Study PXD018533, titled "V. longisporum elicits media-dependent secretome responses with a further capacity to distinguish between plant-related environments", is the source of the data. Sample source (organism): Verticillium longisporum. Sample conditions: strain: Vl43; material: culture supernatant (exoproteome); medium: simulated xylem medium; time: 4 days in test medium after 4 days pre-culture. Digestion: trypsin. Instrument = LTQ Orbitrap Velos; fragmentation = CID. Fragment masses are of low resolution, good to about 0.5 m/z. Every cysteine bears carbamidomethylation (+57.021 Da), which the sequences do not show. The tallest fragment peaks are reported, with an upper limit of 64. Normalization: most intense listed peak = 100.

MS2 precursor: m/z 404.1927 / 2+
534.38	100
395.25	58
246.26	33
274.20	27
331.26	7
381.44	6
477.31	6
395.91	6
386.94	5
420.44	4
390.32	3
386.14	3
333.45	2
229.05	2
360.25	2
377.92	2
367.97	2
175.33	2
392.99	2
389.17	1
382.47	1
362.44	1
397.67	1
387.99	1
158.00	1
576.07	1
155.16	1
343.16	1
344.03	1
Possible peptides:
1. CLGGSSAR (firm, 99%)
Formula: C30H54N12O12S | Error: +0.4 ppm | Share of listed intensity explained: 84% | Cleavages seen: 4 of 7 | Residues whose order the peaks leave open: C1-L2, S6-R8
Identified fragments: y2 or a2 246.26 | b2 274.20 | b3 331.26 | y3 333.45 | a4 360.25 | parent-H2O++ 395.25 | y4 420.44 | y5 477.31 | y6 534.38